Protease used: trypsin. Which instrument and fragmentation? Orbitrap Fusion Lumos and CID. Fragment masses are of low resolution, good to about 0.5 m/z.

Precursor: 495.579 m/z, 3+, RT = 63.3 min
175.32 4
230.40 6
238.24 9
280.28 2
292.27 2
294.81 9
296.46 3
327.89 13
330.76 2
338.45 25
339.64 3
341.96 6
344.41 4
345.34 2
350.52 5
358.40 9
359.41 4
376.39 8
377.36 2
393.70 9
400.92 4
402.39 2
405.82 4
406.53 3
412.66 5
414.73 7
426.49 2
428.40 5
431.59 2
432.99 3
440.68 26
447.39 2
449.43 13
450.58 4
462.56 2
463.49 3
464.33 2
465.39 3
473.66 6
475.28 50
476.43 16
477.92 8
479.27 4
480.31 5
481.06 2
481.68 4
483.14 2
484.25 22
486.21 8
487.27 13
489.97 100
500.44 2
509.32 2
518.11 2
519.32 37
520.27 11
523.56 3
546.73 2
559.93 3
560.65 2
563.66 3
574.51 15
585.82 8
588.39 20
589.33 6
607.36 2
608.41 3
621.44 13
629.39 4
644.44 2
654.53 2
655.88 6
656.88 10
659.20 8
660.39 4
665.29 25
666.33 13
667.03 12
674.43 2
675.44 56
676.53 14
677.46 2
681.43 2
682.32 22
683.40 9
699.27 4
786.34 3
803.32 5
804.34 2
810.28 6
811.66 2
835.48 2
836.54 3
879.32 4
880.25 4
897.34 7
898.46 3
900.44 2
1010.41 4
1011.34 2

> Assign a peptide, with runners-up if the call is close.
  [TMT6plex]-EC[Carbamidomethyl]YQSLHYR (0.99)

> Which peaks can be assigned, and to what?
prec-H2O^3: 489.97
y_5: 675.44
y_3: 475.28
b_2: 519.32
y_5^2: 338.45
b_3: 682.32
y_4: 588.39
y_3+i: 476.43
b_7^2: 574.51
y_5+i: 676.53
b_5^2: 449.43
b_2+i: 520.27
b_3+i: 683.40
y_4^2: 294.81
y_3^2: 238.24
y_8^3: 376.39
b_8^2: 655.88
y_4+i: 589.33
y_6^2: 402.39

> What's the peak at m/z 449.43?
It is b_5^2 at m/z 449.43: the first 5 residues (ECYQS), charge 2+.

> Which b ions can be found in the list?
b2, b3, b5, b7 and b8.